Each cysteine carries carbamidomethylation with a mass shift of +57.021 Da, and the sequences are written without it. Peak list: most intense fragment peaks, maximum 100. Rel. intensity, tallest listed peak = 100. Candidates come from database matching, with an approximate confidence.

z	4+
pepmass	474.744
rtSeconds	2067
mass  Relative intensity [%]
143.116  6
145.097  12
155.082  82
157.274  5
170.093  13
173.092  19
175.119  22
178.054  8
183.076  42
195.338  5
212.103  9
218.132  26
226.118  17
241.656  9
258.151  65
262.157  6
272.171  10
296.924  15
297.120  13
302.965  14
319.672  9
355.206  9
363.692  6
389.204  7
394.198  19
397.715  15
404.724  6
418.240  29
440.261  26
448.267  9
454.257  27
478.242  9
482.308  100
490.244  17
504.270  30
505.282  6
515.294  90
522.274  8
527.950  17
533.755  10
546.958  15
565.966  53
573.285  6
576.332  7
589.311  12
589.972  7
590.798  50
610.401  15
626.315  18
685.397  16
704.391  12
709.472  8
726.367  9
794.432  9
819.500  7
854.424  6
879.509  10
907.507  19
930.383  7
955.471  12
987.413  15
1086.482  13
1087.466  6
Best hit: EAGGASREENGEVKPLPR
Est. probability: 0.99
Mods: none; Formula: C78H130N26O29; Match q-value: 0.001; From protein: Lysine-specific demethylase RSBN1L (RSBN1L, Q6PCB5); Taxon: Homo sapiens; Precursor neutral mass: 1894.947 Da; Order not fixed by the main ion series: E1-A2, S6-N10, G11-E12, P15-L16
Peak annotations:
175.119 y1
272.171 y2
482.308 y4
241.656 y4^2
610.401 y5
709.472 y6
448.267 y8^2
504.270 y13^3
527.950 y14^3
546.958 y15^3
565.966 y16^3
183.076 b2-H2O
297.120 b4-H2O
173.092 a2
Likely also present: KTRHDVGLPGVSR (3+, m/z 474.60): y4 418.240, y5 515.294, y7 685.397, b7 794.432, b8 907.507

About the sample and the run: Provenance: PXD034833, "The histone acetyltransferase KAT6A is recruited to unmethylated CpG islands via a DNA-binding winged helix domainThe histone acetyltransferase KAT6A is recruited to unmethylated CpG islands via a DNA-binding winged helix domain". The sample material stems from Homo sapiens. Sample conditions: strain: HEK293; material: cells; extract: FLAG immunoprecipitation. Peptides were generated by digestion with trypsin. Acquisition details: instrument Q Exactive HF, fragmentation HCD.